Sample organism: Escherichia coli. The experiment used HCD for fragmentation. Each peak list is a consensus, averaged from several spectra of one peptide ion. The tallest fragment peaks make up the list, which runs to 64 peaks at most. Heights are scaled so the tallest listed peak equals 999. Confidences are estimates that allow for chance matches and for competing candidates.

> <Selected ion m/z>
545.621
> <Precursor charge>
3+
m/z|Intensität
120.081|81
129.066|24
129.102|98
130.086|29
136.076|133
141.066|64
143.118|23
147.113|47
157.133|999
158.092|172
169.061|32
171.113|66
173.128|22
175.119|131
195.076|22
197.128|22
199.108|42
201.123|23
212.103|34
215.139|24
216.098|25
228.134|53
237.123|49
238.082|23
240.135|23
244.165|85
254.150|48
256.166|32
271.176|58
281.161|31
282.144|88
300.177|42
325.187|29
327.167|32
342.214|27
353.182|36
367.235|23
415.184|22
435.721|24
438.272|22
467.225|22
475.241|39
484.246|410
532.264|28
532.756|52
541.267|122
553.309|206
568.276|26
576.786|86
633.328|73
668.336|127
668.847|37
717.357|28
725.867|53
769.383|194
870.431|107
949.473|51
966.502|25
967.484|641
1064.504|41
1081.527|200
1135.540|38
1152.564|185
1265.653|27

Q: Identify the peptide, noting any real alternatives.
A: AINALANPTTN[+0.9840]SYKR
Est. probability: 99%
Alternatives: n/a

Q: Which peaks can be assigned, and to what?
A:
- 136.08: imm Y
- 157.13: a2
- 158.09: y1-NH3
- 171.11: int. PT-CO
- 175.12: y1
- 199.11: int. PT
- 212.10: int. NP
- 228.13: int. IN
- 256.17: int. ALA
- 271.18: a3
- 281.16: b3-H2O
- 282.14: b3-NH3
- 353.18: b4-NH3
- 415.18: int. PTTN[+0.9840]
- 435.72: y7++
- 475.24: y8-H2O++
- 484.25: y8++
- 532.26: y9-H2O++
- 532.76: y9-NH3++
- 541.27: y9++
- 553.31: y4
- 568.28: y10-NH3++
- 576.79: y10++
- 633.33: y11++
- 668.34: y5
- 668.85: y12++
- 717.36: y13-NH3++
- 725.87: y13++
- 769.38: y6
- 870.43: y7
- 1081.53: y9
- 1135.54: y10-NH3
- 1152.56: y10
- 1265.65: y11

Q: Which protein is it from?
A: Glutamine synthetase (glnA, P0A9C5), residues 308 to 322.

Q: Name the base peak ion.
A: The ion a2 accounts for m/z 157.133: the first 2 residues (AI), charge 1+, minus CO.